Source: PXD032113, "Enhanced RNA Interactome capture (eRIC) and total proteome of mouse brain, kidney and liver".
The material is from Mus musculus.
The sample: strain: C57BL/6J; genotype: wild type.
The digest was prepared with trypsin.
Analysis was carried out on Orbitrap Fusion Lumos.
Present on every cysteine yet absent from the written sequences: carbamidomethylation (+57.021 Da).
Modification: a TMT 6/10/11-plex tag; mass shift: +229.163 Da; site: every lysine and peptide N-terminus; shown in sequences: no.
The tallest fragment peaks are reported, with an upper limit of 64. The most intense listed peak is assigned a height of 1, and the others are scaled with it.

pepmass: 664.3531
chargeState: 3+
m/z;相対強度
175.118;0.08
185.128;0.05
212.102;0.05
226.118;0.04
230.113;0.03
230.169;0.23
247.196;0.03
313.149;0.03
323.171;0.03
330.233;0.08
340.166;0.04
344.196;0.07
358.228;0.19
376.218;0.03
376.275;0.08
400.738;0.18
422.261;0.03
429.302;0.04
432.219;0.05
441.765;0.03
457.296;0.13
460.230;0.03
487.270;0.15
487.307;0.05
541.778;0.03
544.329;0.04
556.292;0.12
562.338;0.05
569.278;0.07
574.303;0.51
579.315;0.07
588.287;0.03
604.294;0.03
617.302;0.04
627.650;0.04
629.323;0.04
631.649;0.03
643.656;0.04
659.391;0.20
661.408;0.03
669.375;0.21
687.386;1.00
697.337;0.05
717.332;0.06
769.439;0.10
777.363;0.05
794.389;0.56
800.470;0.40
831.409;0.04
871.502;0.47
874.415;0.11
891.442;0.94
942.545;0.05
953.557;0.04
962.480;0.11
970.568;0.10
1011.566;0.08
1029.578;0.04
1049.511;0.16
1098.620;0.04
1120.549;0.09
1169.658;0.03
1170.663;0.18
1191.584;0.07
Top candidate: GAESILAASAPPQHQER (confidence 99%)
Modified residues: only the fixed ones | Calculated monoisotopic mass: 1990.0435 Da | Mass error: -3.0 ppm | Matched intensity: 80% | Backbone bonds with an ion: 14 of 16 | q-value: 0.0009 | Protein: Ataxin-2-like protein (Atxn2l, Q7TQH0) | Organism: Mus musculus | Stretches of unproven order: G1-A2, Q15-E16
Identified fragments: y1 = 175.118 | y3 = 432.219 | y4 = 569.278 | y5 = 697.337 | y6 = 794.389 | y7 = 891.442 | y8 = 962.480 | y9 = 1049.511 | y10 = 1120.549 | y11 = 1191.584 | b2 = 358.228 | b3 = 487.270 | b4 = 574.303 | b5 = 687.386 | b6 = 800.470 | b7 = 871.502 | b8 = 942.545 | b9 = 1029.578 | y5-H2O 2+ = 340.166 | y6-NH3 = 777.363 | y7-NH3 = 874.415 | b4-H2O = 556.292 | b5-H2O = 669.375 | b9-H2O = 1011.566 | a2 = 330.233 | a5 = 659.391 | int LA = 185.128 | int AAS-H2O = 212.102 | int PQ = 226.118 | int AAS = 230.113 | int PPQ = 323.171 | int PPQH = 460.230 | int PPQHQ = 588.287 | int PPQHQE = 717.332 | tag ion = 230.169